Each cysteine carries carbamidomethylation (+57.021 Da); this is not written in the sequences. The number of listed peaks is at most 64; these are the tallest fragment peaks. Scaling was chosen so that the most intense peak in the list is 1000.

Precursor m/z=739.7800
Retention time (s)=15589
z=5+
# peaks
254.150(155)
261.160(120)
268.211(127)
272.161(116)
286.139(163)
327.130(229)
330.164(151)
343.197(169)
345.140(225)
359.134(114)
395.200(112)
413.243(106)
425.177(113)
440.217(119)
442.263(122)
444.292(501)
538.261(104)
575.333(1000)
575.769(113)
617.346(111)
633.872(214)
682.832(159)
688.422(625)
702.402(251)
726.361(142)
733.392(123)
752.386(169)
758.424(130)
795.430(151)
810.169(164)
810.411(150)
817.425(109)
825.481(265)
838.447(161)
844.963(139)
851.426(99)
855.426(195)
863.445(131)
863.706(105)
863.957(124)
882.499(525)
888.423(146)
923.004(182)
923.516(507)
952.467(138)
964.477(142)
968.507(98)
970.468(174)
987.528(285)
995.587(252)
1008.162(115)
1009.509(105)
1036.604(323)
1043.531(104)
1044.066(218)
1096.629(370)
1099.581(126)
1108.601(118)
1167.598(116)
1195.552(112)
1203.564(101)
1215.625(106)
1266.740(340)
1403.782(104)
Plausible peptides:
- NETLDATHLAEFHQ[Deamidated]IEGVVADHGLTLGHLMGVLR (75%)
- NETLDATHLAEFHQIEGVVADHGLTLGHLMGVLR isolated at M+1 (25%)
The 1 Da shift has two readings: isotope or deamidation.
Protein: Phenylalanine--tRNA ligase alpha subunit (FARSA, Q9Y285) | Protein positions: 359-392 | Protein's organism: Homo sapiens
Fragment assignments (first sequence):
internal-GLT-18 254.15
internal-GLT 272.16
internal-EGV 286.14
b3-18 327.13
internal-TLD 330.16
b3 345.14
y7(2+) 413.24
internal-DATH 425.18
b4-18 440.22
y4 444.29
y5 575.33
y12(2+) 633.87
y6 688.42
y13(2+) 702.40
b20(3+) 726.36
y15(2+) 795.43
y7 825.48
y16(2+) 844.96
y8 882.50
y18(2+) 923.00
y19(2+) 987.53
y9 995.59
y20(2+) 1044.07
y10 1096.63
y21-18(2+) 1099.58
y21(2+) 1108.60
b11 1195.55
y12 1266.74
y13 1403.78

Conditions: Sample source (organism): Homo sapiens. The sample: material: ectopic endometriotic stromal cells; method: SILAC spike-in standard, Q Exactive LC-MS/MS. Peptides were produced with trypsin as the protease. Dissociation method: HCD.